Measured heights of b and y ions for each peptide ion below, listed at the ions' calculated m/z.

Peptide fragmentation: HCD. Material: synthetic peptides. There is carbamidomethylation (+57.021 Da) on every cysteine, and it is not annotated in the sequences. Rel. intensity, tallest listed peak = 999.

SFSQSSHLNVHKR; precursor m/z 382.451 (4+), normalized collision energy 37
175.119 999 y1
220.640 48 y3++
235.108 48 b2
270.174 48 y4++
301.847 71 y7+++
303.214 428 y2
327.196 71 y5++
383.738 48 y6++
440.273 500 y3
452.267 238 y7++
495.783 143 y8++
539.341 238 y4
653.384 928 y5
766.468 999 y6
903.527 71 y7
990.559 48 y8
1077.591 48 y9

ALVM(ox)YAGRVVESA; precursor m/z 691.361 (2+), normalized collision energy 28
177.087 569 y2
185.128 739 b2
284.197 430 b3
306.130 210 y3
405.198 80 y4
431.232 320 b4
439.731 430 b8++
489.266 420 b9++
504.266 20 y5
538.800 170 b10++
549.766 190 y10++
594.296 120 b5
599.300 340 y11++
603.321 300 b11++
646.837 100 b12++
655.842 40 y12++
660.367 50 y6
665.333 80 b6
717.389 480 y7
788.426 649 y8
878.455 240 b8
951.489 999 y9
977.524 500 b9
1076.592 579 b10
1098.525 669 y10
1197.593 180 y11
1205.635 320 b11

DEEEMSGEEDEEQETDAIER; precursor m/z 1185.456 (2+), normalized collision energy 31
175.119 500 y1
245.077 769 b2
304.162 739 y2
374.119 799 b3
417.246 310 y3
488.283 679 y4
503.162 999 b4
603.310 260 y5
634.202 190 b5
704.357 799 y6
833.400 859 y7
907.299 210 b8
961.458 809 y8
1090.501 799 y9
1219.544 480 y10
1334.571 649 y11
1463.613 260 y12
1649.677 529 y14
1736.709 350 y15

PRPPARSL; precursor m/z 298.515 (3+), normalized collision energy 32
127.584 40 b2++
132.102 40 y1
176.111 10 b3++
219.134 100 y2
254.161 919 b2
272.166 140 y5++
320.692 80 y6++
338.206 50 b6++
351.214 160 b3
375.235 170 y3
398.743 230 y7++
446.272 579 y4
519.304 20 b5
543.325 999 y5
640.378 220 y6

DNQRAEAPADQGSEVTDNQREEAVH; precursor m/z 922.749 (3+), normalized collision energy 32
156.077 999 y1
255.145 110 y2
326.182 40 y3
441.707 50 b8++
455.225 20 y4
491.739 110 y8++
514.237 40 b4
549.252 30 y9++
585.274 20 b5
599.776 40 y10++
627.279 30 b12++
649.310 40 y11++
714.317 190 b6
757.348 40 y13++
785.354 330 b7
785.858 30 y14++
849.888 60 y15++
882.406 20 b8
907.401 50 y16++
953.444 150 b9
982.470 50 y8
991.446 30 y18++
1068.470 290 b10
1097.497 50 y9
1156.510 60 b21++
1196.529 40 b11
1198.545 130 y10
1221.032 50 b22++
1256.550 100 b23++
1297.613 40 y11
1306.084 130 b24++

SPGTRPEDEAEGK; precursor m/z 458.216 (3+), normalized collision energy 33
147.113 80 y1
185.092 90 b2
204.134 350 y2
242.114 10 b3
333.177 40 y3
404.214 50 y4
437.693 10 y8++
515.744 20 y9++
533.257 70 y5
566.267 100 y10++
594.778 999 y11++
643.305 190 y12++
648.284 30 y6
874.379 40 y8
969.427 10 b9

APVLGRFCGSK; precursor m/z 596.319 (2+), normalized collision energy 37
147.113 270 y1
169.097 599 b2
234.145 80 y2
268.166 240 b3
291.166 100 y3
381.250 30 b4
451.197 50 y4
462.740 100 y8++
512.274 90 y9++
560.800 619 y10++
594.372 30 b6
598.265 80 y5
811.388 599 y7
924.472 999 y8
1023.540 599 y9
1120.593 100 y10

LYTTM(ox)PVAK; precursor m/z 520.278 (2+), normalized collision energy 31
147.113 56 y1
218.150 90 y2
277.155 236 b2
378.202 34 b3
414.271 438 y4
561.307 112 y5
662.354 247 y6
763.402 999 y7
926.465 202 y8

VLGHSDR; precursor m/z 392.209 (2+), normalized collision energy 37
175.119 819 y1
213.160 80 b2
257.622 490 y4++
270.181 10 b3
286.133 350 y5++
290.146 90 y2
342.675 90 y6++
377.178 709 y3
514.237 200 y4
571.258 999 y5
684.342 270 y6